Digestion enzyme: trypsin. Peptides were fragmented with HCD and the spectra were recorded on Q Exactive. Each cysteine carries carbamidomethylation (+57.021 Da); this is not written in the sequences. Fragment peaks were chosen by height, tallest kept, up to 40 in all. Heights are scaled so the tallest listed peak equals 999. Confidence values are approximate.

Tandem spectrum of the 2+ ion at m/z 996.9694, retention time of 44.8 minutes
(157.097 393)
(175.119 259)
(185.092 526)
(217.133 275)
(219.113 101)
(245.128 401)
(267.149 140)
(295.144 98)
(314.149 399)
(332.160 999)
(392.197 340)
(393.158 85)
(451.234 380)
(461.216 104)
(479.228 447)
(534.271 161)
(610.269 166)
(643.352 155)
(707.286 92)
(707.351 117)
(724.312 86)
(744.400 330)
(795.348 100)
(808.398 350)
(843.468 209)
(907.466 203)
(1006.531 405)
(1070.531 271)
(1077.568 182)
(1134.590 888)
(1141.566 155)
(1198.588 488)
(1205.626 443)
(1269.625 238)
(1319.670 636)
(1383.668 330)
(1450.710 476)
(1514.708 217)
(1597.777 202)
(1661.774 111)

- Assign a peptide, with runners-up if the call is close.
  SPFFMNAGAYVTGSQLM[Oxidation]R (firm)

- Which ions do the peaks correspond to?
  332.160	b3
1134.590	y11-CH4SO
1319.670	y13-CH4SO
185.092	b2
1198.588	y11
1450.710	y14-CH4SO
479.228	b4
1205.626	y12-CH4SO
1006.531	y9-CH4SO
245.128	PF internal
314.149	b3-H2O
157.097	a2
451.234	a4
808.398	y7
392.197	PFF internal
1383.668	y13
744.400	y7-CH4SO
217.133	PF-CO internal
1070.531	y9
175.119	y1
1269.625	y12
1514.708	y14
843.468	y8-CH4SO
907.466	y8
1597.777	y15-CH4SO
1077.568	y10-CH4SO
610.269	b5
643.352	y6-CH4SO
1141.566	y10
267.149	FF-CO internal
707.351	y6
1661.774	y15
461.216	b4-H2O
795.348	b7
295.144	FF internal
707.286	b6-NH3
724.312	b6
393.158	FMN internal